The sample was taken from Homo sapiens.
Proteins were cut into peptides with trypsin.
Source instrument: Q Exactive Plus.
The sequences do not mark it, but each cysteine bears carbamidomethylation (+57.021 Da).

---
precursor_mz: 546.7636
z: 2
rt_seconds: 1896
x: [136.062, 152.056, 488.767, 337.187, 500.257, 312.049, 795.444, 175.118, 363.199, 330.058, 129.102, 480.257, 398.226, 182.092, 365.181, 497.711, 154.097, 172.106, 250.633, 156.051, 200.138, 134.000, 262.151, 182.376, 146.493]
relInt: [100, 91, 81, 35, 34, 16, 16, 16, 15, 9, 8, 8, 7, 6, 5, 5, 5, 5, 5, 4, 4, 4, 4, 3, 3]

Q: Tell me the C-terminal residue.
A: Arginine (R)

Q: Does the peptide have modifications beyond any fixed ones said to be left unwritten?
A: Yes - phosphorylation on S3.

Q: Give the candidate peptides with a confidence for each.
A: QAS[+79.9663]LLHTSR (99%)

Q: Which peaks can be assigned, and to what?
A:
  175.118 y1+
  262.151 y2+
  363.199 y3+
  500.257 y4+
  250.633 y4++
  795.444 y7-H3PO4+
  398.226 y7-H3PO4++
  182.092 b2-H2O+
  172.106 a2+

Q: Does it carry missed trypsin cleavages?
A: None were missed.